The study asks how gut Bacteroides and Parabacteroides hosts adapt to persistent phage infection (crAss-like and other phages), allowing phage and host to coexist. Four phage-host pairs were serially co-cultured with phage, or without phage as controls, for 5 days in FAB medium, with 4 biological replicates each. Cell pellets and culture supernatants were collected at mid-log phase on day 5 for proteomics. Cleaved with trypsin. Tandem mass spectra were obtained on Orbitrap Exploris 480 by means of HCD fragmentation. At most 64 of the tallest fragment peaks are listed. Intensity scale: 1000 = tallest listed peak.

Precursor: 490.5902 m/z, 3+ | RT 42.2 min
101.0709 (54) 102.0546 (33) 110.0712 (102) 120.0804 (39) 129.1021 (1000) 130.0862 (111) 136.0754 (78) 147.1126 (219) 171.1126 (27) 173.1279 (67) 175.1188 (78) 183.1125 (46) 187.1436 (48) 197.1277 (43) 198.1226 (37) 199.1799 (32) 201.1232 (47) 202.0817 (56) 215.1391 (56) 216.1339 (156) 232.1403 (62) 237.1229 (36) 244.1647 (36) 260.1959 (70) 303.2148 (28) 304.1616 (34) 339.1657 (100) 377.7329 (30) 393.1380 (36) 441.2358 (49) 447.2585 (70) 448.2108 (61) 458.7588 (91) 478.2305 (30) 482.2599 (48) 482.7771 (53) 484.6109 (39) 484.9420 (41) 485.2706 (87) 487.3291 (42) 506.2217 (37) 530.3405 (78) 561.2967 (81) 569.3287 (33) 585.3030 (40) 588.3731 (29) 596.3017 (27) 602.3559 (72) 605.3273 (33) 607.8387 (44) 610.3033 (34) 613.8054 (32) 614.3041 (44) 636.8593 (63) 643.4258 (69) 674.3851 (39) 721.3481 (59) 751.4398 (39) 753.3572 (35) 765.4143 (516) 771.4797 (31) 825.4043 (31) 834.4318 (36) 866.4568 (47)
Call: HLGKEC(cam)ALITDGR - strong
Theoretical neutral mass: 1468.7456 Da
Matched intensity: 10%
Bonds covered: 6 of 12
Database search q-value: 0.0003
Precursor neutral mass: 1468.749 Da
Identified fragments: 102.0546 immonium E, 110.0712 immonium H, 175.1188 y1, 232.1403 y2, 448.2108 y4, 561.2967 y5, 610.3033 y11(2+), 674.3851 y6